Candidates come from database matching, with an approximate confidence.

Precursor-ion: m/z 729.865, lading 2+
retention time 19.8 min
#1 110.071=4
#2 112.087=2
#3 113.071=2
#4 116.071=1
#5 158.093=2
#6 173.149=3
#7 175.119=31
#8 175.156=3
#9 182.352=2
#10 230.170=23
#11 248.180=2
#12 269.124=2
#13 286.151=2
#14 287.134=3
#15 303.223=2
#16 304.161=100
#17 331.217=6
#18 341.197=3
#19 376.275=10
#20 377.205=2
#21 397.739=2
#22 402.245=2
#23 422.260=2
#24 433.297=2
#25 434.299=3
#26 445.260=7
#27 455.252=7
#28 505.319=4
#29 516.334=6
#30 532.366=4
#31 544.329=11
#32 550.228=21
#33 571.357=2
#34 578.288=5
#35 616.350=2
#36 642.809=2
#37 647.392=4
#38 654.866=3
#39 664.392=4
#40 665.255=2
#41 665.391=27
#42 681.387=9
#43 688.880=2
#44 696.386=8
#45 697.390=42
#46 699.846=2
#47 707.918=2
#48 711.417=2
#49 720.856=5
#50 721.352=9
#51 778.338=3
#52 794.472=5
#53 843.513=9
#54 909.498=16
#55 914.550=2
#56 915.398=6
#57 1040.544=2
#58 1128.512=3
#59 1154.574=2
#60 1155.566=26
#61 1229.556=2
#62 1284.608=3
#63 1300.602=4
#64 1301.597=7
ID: [+229.1629]-TNVHLDMDER
ID confidence: 99%
Other candidates: nothing close
Modifications: a TMT 6/10/11-plex tag on the N-terminus; Molecular formula: C57[13C]4H100N17[15N]O21S; Backbone bonds with an ion: 9 of 9; Precursor neutral mass: 1457.715 Da; Order not shown by the fragments: none
Assignments:
#1 110.071=4 (H immonium)
#2 112.087=2 (R-NH3 immonium)
#3 113.071=2 (?)
#4 116.071=1 (?)
#5 158.093=2 (y1-NH3)
#6 173.149=3 (?)
#7 175.119=31 (y1)
#8 175.156=3 (?)
#9 182.352=2 (?)
#10 230.170=23 (tag ion)
#11 248.180=2 (?)
#12 269.124=2 (?)
#13 286.151=2 (y2-H2O)
#14 287.134=3 (y2-NH3)
#15 303.223=2 (a1)
#16 304.161=100 (y2)
#17 331.217=6 (b1)
#18 341.197=3 (?)
#19 376.275=10 (?)
#20 377.205=2 (?)
#21 397.739=2 (b5 2+)
#22 402.245=2 (?)
#23 422.260=2 (?)
#24 433.297=2 (?)
#25 434.299=3 (?)
#26 445.260=7 (b2)
#27 455.252=7 (b6 2+)
#28 505.319=4 (?)
#29 516.334=6 (a3)
#30 532.366=4 (?)
#31 544.329=11 (b3)
#32 550.228=21 (y4)
#33 571.357=2 (?)
#34 578.288=5 (b8 2+)
#35 616.350=2 (?)
#36 642.809=2 (b9 2+)
#37 647.392=4 (?)
#38 654.866=3 (?)
#39 664.392=4 (?)
#40 665.255=2 (y5)
#41 665.391=27 (?)
#42 681.387=9 (b4)
#43 688.880=2 (?)
#44 696.386=8 (?)
#45 697.390=42 (?)
#46 699.846=2 (?)
#47 707.918=2 (?)
#48 711.417=2 (?)
#49 720.856=5 (prec-H2O 2+)
#50 721.352=9 (prec-NH3 2+)
#51 778.338=3 (y6)
#52 794.472=5 (b5)
#53 843.513=9 (?)
#54 909.498=16 (b6)
#55 914.550=2 (?)
#56 915.398=6 (y7)
#57 1040.544=2 (b7)
#58 1128.512=3 (y9)
#59 1154.574=2 (?)
#60 1155.566=26 (b8)
#61 1229.556=2 (?)
#62 1284.608=3 (b9)
#63 1300.602=4 (?)
#64 1301.597=7 (?)

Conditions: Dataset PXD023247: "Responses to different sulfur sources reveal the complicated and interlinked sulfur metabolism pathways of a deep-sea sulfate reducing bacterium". The sample analysed here came from Oceanidesulfovibrio marinus. Sample details: run type: fraction series; strain: CS1; material: cells. Digestion of the proteins employed trypsin. Instrument: Q Exactive Plus, HCD.